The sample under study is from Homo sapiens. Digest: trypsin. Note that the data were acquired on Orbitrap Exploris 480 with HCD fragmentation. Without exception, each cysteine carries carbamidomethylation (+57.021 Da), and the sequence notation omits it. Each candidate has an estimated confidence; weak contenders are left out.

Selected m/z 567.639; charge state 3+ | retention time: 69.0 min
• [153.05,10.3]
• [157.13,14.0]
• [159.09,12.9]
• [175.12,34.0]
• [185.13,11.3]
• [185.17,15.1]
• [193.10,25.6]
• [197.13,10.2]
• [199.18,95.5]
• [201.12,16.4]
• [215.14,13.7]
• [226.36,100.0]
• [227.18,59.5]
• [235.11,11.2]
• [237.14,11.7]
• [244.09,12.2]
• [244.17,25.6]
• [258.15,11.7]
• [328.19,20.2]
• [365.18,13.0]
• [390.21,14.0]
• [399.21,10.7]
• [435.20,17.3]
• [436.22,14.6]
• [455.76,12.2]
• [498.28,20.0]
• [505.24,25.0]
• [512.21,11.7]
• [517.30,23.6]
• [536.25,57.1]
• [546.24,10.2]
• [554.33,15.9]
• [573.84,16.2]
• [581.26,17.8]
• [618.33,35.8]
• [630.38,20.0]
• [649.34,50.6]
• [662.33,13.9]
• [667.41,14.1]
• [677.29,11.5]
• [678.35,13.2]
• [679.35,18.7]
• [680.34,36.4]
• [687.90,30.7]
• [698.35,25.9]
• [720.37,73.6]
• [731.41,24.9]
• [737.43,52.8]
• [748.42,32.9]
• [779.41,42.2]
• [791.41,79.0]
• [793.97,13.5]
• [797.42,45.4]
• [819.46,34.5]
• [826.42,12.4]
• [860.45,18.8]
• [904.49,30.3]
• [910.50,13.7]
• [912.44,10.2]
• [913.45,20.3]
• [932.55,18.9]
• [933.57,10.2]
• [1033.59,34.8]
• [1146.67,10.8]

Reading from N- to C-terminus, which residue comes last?
Arginine (R).

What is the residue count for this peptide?
Residues: 16.

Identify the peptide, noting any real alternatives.
VHSSLSSVLAALTMER
Match confidence: 99%

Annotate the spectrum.
y7 = 791.41, y6 = 720.37, y4 = 536.25, y5 = 649.34, b8 = 797.42, b8-H2O = 779.41, b7-H2O = 680.34, y1 = 175.12, y8 = 904.49, b7 = 698.35, y3 = 435.20, b8-H2O++ = 390.21, b9 = 910.50, b9++ = 455.76, b2 = 237.14, b8++ = 399.21